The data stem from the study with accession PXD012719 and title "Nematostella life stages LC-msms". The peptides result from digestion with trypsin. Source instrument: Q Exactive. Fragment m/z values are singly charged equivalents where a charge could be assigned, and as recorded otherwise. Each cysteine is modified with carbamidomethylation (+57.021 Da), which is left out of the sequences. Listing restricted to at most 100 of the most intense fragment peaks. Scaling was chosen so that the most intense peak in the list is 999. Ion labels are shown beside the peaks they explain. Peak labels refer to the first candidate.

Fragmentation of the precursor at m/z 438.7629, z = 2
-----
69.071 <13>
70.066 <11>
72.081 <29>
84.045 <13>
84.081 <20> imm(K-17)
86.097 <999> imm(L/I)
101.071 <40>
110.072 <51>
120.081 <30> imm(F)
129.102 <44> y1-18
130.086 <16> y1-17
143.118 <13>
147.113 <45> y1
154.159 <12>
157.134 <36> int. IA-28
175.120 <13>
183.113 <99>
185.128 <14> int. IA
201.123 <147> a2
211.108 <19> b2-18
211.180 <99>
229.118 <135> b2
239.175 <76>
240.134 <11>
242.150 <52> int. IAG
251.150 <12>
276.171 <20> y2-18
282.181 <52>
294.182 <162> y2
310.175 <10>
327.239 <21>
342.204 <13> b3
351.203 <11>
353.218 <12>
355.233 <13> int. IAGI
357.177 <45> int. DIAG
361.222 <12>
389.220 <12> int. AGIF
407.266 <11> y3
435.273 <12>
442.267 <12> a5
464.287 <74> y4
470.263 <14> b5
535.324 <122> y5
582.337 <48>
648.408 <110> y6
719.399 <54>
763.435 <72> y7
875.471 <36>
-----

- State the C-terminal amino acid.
  Lysine (K)

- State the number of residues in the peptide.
  The peptide is 8 residues long.

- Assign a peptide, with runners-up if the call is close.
  LDIAGIFK
Estimated confidence: secure